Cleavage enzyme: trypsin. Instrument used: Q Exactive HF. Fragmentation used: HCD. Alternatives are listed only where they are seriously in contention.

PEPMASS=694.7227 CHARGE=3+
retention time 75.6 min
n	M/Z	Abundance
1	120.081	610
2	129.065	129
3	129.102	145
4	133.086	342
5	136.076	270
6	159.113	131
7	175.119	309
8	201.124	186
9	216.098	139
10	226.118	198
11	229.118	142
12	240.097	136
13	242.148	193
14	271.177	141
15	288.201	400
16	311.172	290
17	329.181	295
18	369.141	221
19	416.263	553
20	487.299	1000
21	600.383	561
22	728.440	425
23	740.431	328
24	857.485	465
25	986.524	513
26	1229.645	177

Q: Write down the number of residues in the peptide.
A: The peptide has 19 residues.

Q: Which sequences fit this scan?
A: LSQIQGLIGSVEEQLAQLR [99%]

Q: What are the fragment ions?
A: [(487.30, "y4"), (600.38, "y5"), (416.26, "y3"), (986.52, "y8"), (857.49, "y7"), (728.44, "y6"), (288.20, "y2"), (740.43, "b7"), (175.12, "y1"), (329.18, "b3"), (311.17, "b3-H2O"), (242.15, "int QI"), (201.12, "b2"), (1229.65, "y11"), (229.12, "int VE"), (271.18, "y2-NH3"), (216.10, "int SQ")]

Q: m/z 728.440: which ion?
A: The ion observed at m/z 728.440 is y6. It represents the last 6 residues (QLAQLR), charge 1+.

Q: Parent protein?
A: Keratin, type I cytoskeletal 17 (Krt17, Q9QWL7), residues 339 to 357; it is shared, with other genes numbering 2.

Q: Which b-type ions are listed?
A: b2, b3 and b7.

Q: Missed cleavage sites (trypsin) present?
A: None were missed.